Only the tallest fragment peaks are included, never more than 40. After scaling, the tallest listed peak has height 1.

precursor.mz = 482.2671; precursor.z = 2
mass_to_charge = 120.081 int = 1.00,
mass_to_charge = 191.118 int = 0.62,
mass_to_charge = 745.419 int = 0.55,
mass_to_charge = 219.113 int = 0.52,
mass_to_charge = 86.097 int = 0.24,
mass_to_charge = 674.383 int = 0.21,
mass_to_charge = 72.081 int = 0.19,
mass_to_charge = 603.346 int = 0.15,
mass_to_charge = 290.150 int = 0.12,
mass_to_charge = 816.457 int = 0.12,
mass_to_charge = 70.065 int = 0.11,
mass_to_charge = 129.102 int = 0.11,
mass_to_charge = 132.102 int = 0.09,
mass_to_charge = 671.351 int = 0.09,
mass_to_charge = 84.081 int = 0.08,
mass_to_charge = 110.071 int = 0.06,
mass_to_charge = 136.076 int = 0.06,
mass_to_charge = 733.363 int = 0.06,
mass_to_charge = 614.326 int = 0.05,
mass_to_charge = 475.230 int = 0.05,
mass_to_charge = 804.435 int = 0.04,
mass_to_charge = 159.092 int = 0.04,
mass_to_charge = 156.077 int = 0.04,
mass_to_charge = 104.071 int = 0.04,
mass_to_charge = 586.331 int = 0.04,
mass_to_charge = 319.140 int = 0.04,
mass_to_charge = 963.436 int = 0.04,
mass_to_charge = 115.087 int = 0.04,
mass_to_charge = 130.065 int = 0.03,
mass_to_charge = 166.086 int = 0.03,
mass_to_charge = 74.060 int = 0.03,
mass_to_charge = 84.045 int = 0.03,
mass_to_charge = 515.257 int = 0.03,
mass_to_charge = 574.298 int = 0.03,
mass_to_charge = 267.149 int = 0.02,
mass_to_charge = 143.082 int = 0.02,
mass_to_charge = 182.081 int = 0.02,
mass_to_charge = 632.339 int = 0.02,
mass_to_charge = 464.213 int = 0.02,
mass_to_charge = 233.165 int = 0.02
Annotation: 132.102 [y1]; 603.346 [y5]; 674.383 [y6]; 745.419 [y7]; 816.457 [y8]; 219.113 [b2]; 290.150 [b3]; 733.363 [b7]; 191.118 [a2]; 115.087 [int AA-CO]; 143.082 [int AA]; 72.081 [imm. V]; 84.045 [imm. E-H2O]; 86.097 [imm. L/I]; 120.081 [imm. F]
Assignment: FAAASREVL (confidence 99%)
Theoretical neutral mass: 962.5185 Da
Precursor mass error: +1.2 ppm
Intensity explained: 78%
Bonds covered: 6 of 8

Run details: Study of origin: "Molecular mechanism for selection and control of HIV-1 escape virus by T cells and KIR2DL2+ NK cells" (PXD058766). The study's record names Homo sapiens and Human immunodeficiency virus 1. Conditions of this sample: strain: CD4.221-C*12:02; material: B lymphoblastoid cells; treatment: HIV-1 NL4-3 PolV472A infection; genotype: virus Pol V472A mutant; time: 3 days post infection; extract: HLA class I peptides (W6/32 immunoprecipitation); fraction: odd fraction pool. Was there a digestion step? No, the peptides were measured without protease treatment. Recorded on Q Exactive HF.